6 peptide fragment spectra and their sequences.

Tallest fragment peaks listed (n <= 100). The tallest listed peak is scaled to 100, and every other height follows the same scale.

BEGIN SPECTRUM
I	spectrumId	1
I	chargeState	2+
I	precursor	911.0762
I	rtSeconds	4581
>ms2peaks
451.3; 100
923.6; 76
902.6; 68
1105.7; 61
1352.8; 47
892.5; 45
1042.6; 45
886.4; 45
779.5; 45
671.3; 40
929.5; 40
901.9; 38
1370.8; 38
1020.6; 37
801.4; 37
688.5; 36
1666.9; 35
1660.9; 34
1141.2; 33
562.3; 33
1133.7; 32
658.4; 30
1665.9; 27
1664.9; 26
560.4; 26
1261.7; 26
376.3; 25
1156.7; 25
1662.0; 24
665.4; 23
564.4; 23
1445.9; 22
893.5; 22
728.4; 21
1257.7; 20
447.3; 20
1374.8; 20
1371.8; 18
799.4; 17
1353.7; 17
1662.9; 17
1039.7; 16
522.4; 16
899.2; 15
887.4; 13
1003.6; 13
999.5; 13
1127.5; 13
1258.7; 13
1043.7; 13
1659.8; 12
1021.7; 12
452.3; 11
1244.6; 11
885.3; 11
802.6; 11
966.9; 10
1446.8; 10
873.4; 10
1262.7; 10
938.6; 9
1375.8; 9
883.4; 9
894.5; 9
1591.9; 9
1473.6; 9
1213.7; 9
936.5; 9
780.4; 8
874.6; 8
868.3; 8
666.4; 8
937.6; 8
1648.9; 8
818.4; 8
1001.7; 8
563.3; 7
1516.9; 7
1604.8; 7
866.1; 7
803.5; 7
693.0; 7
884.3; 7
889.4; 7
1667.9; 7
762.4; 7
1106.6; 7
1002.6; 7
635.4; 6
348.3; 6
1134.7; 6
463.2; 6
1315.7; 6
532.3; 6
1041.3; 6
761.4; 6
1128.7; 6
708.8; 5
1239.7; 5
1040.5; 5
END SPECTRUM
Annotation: 451.3 y1 +K[+304.2071], 564.4 y2 +I, 665.4 y3 +T, 779.5 y4 +N, 892.5 y5 +L, 1020.6 y6 +Q, 1133.7 y7 +L, 1261.7 y8 +Q, 1374.8 y9 +L, 1445.9 y10 +A, 376.3 b1 +[+304.2071]-A, 447.3 b2 +A, 560.4 b3 +L, 688.5 b4 +Q, 801.4 b5 +L, 929.5 b6 +Q, 1042.6 b7 +L, 1156.7 b8 +N, 1257.7 b9 +T, 1370.8 b10 +I, 761.4 y4-H2O, 762.4 y4-NH3, 671.3 b4-NH3, 1239.7 b9-H2O, 1352.8 b10-H2O, 348.3 a1, 532.3 a3, 901.9 precursor-H2O++, 452.3 y1 13C, 666.4 y3 13C, 780.4 y4 13C, 802.6 b5 13C, 893.5 y5 13C, 1021.7 y6 13C, 1043.7 b7 13C, 1134.7 y7 13C, 1258.7 b9 13C, 1262.7 y8 13C, 1353.7 b10-H2O 13C, 1371.8 b10 13C, 1375.8 y9 13C, 1446.8 y10 13C
Candidates, best first:
- [+304.2071]-AALQLQLNTIK[+304.2071], 99%
Calculated mass: 1820.1381 Da | Cleavages seen: 10 of 10 | Source protein: Dystonin (DST, Q03001) | Order taken from the database: none

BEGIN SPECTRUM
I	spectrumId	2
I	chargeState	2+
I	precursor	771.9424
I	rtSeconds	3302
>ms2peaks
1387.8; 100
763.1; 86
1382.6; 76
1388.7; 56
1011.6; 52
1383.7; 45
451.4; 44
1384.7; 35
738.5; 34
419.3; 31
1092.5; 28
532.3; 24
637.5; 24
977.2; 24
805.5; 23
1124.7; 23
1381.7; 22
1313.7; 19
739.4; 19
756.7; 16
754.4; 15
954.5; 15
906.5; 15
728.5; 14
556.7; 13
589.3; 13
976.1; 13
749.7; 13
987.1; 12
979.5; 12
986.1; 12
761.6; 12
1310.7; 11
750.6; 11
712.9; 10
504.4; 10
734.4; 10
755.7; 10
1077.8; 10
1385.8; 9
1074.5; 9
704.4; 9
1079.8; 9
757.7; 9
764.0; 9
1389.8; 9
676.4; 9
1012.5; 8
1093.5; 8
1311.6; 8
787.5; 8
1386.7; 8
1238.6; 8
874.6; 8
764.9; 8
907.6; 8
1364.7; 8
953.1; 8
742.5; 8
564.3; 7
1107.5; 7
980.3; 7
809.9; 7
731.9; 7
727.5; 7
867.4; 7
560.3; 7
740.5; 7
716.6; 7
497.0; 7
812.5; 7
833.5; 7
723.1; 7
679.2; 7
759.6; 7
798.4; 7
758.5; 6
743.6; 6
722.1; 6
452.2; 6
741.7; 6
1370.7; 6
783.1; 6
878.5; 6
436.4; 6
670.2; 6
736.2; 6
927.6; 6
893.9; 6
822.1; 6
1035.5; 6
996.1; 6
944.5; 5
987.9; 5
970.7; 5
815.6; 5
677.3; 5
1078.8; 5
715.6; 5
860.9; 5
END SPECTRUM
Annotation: 451.4 y1 +K[+304.2071], 637.5 y2 +W, 738.5 y3 +T, 867.4 y4 +E, 954.5 y5 +S, 1011.6 y6 +G, 1124.7 y7 +I, 419.3 b1 +[+304.2071]-N, 532.3 b2 +I, 589.3 b3 +G, 676.4 b4 +S, 805.5 b5 +E, 906.5 b6 +T, 1092.5 b7 +W, 787.5 b5-H2O, 1074.5 b7-H2O, 504.4 a2, 878.5 a6, 763.1 precursor-H2O++, 452.2 y1 13C, 739.4 y3 13C, 907.6 b6 13C, 1012.5 y6 13C, 1093.5 b7 13C
Candidates, best first:
- [+304.2071]-NIGSETWK[+304.2071], 99%
Calculated mass: 1541.8699 Da | Cleavages seen: 7 of 7 | Source protein: Interleukin-13 receptor subunit alpha-2 (IL13RA2, Q14627) | Order taken from the database: none

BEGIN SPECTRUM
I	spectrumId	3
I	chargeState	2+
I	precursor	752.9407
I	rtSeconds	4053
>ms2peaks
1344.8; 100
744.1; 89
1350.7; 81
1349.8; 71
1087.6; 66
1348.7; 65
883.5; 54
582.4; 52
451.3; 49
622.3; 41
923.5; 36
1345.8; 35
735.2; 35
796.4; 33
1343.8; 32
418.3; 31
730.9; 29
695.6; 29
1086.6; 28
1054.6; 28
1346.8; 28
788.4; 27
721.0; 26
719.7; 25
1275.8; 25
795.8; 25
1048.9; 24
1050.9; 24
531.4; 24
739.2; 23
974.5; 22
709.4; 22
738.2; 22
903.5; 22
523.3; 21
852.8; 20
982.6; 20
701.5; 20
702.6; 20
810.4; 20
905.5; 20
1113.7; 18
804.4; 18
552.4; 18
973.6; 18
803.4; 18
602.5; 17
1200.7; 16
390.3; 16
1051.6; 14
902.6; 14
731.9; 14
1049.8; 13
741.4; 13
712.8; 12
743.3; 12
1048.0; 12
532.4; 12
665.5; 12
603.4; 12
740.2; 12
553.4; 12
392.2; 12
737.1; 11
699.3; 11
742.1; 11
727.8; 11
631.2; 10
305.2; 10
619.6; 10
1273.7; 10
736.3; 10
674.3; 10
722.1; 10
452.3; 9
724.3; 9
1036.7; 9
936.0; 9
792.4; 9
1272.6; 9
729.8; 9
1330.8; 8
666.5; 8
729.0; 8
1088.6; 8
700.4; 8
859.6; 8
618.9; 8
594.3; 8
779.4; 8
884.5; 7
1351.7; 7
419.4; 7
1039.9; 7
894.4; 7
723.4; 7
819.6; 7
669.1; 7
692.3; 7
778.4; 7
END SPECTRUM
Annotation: 451.3 y1 +K[+304.2071], 582.4 y2 +M, 796.4 y4 +TI, 883.5 y5 +S, 982.6 y6 +V, 1113.7 y7 +M, 392.2 b1 +[+304.2071]-S, 523.3 b2 +M, 622.3 b3 +V, 709.4 b4 +S, 810.4 b5 +T, 923.5 b6 +I, 1054.6 b7 +M, 778.4 y4-H2O, 779.4 y4-NH3, 692.3 b4-NH3, 792.4 b5-H2O, 905.5 b6-H2O, 594.3 a3, 744.1 precursor-H2O++, 452.3 y1 13C, 884.5 y5 13C
Candidates, best first:
- [+304.2071]-SMVSTIMK[+304.2071], 99%
Calculated mass: 1503.8650 Da | Cleavages seen: 7 of 7 | Source protein: Dual E2 ubiquitin-conjugating enzyme/E3 ubiquitin-protein ligase BIRC6 (BIRC6, Q9NR09) | Order taken from the database: none

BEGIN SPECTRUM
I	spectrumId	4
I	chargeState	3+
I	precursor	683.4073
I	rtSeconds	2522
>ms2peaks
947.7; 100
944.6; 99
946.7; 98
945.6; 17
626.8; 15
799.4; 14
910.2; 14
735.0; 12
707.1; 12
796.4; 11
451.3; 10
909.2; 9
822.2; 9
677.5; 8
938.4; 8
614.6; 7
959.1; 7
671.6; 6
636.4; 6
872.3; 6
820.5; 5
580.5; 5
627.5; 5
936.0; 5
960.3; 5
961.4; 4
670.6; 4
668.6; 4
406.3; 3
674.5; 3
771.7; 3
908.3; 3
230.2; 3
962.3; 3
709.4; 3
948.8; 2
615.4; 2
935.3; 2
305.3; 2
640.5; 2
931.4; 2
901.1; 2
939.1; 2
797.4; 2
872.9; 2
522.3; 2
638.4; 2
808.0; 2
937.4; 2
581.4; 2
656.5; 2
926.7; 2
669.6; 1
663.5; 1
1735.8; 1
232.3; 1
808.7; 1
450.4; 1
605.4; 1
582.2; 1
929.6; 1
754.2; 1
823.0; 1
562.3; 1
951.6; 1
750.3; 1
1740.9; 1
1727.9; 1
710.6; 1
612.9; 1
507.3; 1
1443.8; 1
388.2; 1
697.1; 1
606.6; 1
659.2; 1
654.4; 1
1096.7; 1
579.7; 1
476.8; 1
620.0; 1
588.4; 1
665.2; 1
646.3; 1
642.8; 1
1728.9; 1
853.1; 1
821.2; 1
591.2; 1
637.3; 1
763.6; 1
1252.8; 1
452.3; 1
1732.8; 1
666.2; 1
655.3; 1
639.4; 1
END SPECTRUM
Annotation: 451.3 y1 +K[+304.2071], 580.5 y2 +E, 709.4 y3 +E, 796.4 y4 +S, 671.6 y6++ +LK[+304.2071], 707.1 y7++ +A, 771.7 y8++ +E, 822.2 y9++ +T, 406.3 b1 +[+304.2071]-T, 636.4 b3 +TE, 820.5 b5 +AL, 626.8 b6++ +K[+304.2071], 670.6 b7++ +S, 735.0 b8++ +E, 799.4 b9++ +E, 677.5 precursor-H2O+++, 452.3 y1 13C, 581.4 y2 13C, 637.3 b3 13C, 797.4 y4 13C
Candidates, best first:
- [+304.2071]-TTEALK[+304.2071]SEEK[+304.2071], 99%
Calculated mass: 2047.1983 Da | Cleavages seen: 9 of 9 | Source protein: Centrosomal protein of 170 kDa (CEP170, Q5SW79) | Order taken from the database: none

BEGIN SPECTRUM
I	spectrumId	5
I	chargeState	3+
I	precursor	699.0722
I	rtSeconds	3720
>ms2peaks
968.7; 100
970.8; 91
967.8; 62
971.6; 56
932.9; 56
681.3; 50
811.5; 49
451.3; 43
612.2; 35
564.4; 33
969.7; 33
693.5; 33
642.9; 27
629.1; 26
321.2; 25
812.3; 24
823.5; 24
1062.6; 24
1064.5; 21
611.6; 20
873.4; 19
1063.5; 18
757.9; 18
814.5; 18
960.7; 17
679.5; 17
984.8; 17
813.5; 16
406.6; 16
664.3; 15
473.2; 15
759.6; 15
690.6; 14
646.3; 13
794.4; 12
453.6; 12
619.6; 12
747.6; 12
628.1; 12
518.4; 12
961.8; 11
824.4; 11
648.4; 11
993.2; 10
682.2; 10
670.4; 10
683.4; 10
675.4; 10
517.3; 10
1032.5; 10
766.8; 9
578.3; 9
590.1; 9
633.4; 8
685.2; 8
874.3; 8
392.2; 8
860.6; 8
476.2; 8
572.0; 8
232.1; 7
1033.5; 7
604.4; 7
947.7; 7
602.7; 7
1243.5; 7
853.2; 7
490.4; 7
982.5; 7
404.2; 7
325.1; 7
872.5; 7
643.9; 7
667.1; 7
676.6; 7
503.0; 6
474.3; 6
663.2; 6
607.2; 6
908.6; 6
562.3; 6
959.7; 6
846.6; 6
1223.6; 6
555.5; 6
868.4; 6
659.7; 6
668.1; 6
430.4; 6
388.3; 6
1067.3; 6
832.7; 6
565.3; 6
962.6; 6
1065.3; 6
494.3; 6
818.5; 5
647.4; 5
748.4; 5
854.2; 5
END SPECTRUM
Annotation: 232.1 y2 +GR, 518.4 y6++, 675.4 y9++ +IAE, 392.2 b1 +[+304.2071]-S, 747.6 b4 +QVQ, 860.6 b5 +I, 811.5 b9++, 932.9 b11++ +LE, 748.4 b4 13C
Candidates, best first:
- [+304.2071]-SQVQIAEEK[+304.2071]LEGR, 90%
Calculated mass: 2094.1930 Da | Cleavages seen: 6 of 12 | Source protein: Protein piccolo (PCLO, Q9Y6V0) | Order taken from the database: Q2-Q4, A6-E7, E8-K9, L10-E11, G12-R13

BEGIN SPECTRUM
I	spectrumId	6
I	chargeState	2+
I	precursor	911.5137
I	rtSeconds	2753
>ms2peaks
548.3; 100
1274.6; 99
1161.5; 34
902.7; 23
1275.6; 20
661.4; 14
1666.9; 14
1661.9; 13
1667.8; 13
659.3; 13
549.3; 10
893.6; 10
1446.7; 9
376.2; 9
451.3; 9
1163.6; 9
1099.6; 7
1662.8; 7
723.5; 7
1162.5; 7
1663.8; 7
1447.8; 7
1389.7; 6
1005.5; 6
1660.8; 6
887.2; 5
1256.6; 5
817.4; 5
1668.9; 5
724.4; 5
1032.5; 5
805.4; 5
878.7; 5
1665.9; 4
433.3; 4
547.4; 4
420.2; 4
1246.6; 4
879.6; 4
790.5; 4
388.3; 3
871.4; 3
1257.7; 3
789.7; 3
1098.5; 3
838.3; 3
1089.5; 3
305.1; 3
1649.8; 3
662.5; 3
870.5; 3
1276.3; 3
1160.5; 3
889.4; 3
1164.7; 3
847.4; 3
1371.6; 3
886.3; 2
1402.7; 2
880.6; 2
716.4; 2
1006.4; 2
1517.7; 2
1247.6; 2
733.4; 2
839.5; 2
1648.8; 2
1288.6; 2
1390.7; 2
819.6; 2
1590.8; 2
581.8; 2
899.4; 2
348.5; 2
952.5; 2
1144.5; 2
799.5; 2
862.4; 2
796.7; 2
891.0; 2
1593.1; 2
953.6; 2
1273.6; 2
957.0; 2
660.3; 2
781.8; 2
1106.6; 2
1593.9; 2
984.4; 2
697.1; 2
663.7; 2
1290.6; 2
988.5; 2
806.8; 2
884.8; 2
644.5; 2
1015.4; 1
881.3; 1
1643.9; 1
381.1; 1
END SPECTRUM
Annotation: 451.3 y1 +K[+304.2071], 548.3 y2 +P, 661.4 y3 +I, 790.5 y4 +E, 1005.5 y6 +SQ, 1163.6 y8 +GT, 1389.7 y10 +PE, 1446.7 y11 +G, 376.2 b1 +[+304.2071]-A, 659.3 b4 +GPE, 716.4 b5 +G, 817.4 b6 +T, 1032.5 b8 +SQ, 1161.5 b9 +E, 1274.6 b10 +I, 1371.6 b11 +P, 1089.5 y7-NH3, 1256.6 b10-H2O, 1246.6 a10, 902.7 precursor-H2O++, 549.3 y2 13C, 660.3 b4 13C, 662.5 y3 13C, 1006.4 y6 13C, 1162.5 b9 13C, 1164.7 y8 13C, 1390.7 y10 13C, 1447.8 y11 13C
Candidates, best first:
- [+304.2071]-AGPEGTSQEIPK[+304.2071], 99%
Calculated mass: 1821.0129 Da | Cleavages seen: 9 of 11 | Source protein: Ribonucleases P/MRP protein subunit POP1 (POP1, Q99575) | Order taken from the database: P3-E4, S7-Q8

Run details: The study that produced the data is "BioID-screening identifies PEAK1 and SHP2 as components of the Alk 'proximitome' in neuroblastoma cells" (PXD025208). The sample was prepared from Homo sapiens. Streptavidin pull-down of biotinylated proteins, on-bead LysC/trypsin digestion, TMTpro 16-plex labelling, high-pH reversed-phase fractionation into 5 fractions; nanoLC C18 on Orbitrap Fusion Lumos, SPS-MS3 reporter quantitation. The sample: strain: neuroblastoma cell line expressing inducible ALK-BirA*; material: cells; extract: streptavidin pull-down of biotinylated proteins. Proteins were proteolysed with trypsin. Spectra from Orbitrap Fusion Lumos, fragmentation method CID. Expect fragment mass errors of up to 0.5 m/z.